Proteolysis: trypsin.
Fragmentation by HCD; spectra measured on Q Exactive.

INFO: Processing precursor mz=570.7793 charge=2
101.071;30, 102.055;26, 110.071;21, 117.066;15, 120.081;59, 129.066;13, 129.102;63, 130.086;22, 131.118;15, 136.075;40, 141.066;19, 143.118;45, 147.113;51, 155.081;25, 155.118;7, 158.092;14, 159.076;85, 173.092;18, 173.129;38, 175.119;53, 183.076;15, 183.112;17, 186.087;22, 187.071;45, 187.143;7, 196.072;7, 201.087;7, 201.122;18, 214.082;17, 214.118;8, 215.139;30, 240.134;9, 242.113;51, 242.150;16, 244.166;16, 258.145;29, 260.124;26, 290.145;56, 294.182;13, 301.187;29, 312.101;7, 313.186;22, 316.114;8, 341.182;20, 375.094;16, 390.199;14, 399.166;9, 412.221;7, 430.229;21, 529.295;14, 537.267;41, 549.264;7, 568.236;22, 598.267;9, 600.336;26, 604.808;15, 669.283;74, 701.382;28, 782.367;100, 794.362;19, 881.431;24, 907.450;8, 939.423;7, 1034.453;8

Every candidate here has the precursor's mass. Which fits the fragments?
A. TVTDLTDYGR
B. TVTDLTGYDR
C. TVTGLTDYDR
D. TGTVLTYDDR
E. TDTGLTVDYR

Selected: D, TGTVLTYDDR.

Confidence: 0.99
Peaks accounted for: 136.075 imm. Y | 141.066 b2-H2O | 158.092 y1-NH3 | 159.076 b2 | 175.119 y1 | 240.134 int. GTV-H2O | 242.113 b3-H2O | 258.145 int. GTV | 260.124 b3 | 290.145 y2 | 341.182 b4-H2O | 568.236 y4 | 669.283 y5 | 782.367 y6 | 881.431 y7